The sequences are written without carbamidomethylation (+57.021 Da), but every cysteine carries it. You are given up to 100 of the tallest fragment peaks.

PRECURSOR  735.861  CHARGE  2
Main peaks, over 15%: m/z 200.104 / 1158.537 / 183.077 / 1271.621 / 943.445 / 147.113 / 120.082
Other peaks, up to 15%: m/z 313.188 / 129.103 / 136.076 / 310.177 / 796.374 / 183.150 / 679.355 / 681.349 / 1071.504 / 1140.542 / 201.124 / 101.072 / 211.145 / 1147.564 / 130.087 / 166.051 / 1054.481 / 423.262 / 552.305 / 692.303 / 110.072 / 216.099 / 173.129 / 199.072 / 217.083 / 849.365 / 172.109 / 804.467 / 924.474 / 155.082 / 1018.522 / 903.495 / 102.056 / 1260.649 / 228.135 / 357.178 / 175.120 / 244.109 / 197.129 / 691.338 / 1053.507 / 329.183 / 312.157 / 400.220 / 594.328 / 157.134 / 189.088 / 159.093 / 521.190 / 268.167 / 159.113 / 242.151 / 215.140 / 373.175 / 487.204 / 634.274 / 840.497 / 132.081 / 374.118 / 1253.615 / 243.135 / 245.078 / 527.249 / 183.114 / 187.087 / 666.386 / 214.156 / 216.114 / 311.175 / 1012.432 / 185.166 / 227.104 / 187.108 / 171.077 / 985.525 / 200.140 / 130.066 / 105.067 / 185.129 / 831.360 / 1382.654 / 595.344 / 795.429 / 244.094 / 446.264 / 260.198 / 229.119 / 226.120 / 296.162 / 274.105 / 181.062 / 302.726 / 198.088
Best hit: AQLSQFDEELYK
Posterior probability: 99%
Lower-ranked matches: -
Modifications: none
Chemical formula: C66H99N15O23
Theoretical neutral mass: 1469.7038 Da
Matched intensity: 69%
Bonds covered: 10 of 11
From protein: Serine--tRNA ligase, cytoplasmic (SARS1, P49591)
Protein positions: 238-249
Precursor neutral mass: 1469.707 Da
Fragment matches: immonium Q at 101.072, immonium E at 102.056, immonium F at 120.082, y1-H2O at 129.103, y1-NH3 at 130.087, immonium Y at 136.076, y1 at 147.113, a2 at 172.109, internal-LS-CO at 173.129, b2-NH3 at 183.077, internal-LS-H2O at 183.114, internal-SQ-H2O at 198.088, b2 at 200.104, internal-LS at 201.124, internal-QL-CO at 214.156, internal-EL-CO at 215.140, internal-SQ at 216.099, internal-DE-CO at 217.083, internal-QL at 242.151, internal-EL at 243.135, internal-DE at 245.078, b3-NH3 at 296.162, y2 at 310.177, internal-QLS-H2O at 311.175, b3 at 313.188, internal-QLS at 329.183, internal-DEE at 374.118, b4 at 400.220, y3 at 423.262, internal-DEEL at 487.204, internal-FDEE at 521.190, y8-H2O^2 at 527.249, y4 at 552.305, y5 at 681.349, y11-H2O^2 at 691.338, y6 at 796.374, y7 at 943.445, y8-NH3 at 1054.481, y8 at 1071.504, y9 at 1158.537, y10-H2O at 1253.615, y10 at 1271.621, y11-NH3 at 1382.654

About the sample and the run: Sample species: Homo sapiens. Conditions of this sample: material: saliva; clinical group: healthy. Fragmented by HCD.